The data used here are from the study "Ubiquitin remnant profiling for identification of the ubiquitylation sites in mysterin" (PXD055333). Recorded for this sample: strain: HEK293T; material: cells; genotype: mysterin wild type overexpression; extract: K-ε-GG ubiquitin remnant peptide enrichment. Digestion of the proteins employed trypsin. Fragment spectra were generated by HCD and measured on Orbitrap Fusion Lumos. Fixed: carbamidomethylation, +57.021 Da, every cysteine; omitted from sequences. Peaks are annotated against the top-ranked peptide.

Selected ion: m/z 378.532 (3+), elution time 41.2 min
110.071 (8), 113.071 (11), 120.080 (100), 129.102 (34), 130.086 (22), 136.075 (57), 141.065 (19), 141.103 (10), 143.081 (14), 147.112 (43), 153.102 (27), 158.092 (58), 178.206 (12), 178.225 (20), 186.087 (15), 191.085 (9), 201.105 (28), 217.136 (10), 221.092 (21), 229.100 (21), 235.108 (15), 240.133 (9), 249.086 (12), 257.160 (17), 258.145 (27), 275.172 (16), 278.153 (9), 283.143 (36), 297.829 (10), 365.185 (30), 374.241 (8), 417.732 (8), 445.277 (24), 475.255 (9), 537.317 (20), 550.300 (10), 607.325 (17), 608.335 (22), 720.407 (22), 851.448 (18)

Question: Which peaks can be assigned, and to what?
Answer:
158.092: a2
147.112: y1
283.143: b3
129.102: y1-H2O
365.185: y3
720.407: y5
130.086: y1-NH3
851.448: y6
607.325: y4
186.087: b2
278.153: y2

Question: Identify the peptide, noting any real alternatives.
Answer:
#1 NAPMLK(+114.04)SMK: very strong, 99%

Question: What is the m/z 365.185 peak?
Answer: The peak at m/z 365.185 is y3: the last 3 residues (SMK), charge 1+.

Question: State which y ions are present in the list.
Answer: y1, y2, y3, y4, y5 and y6.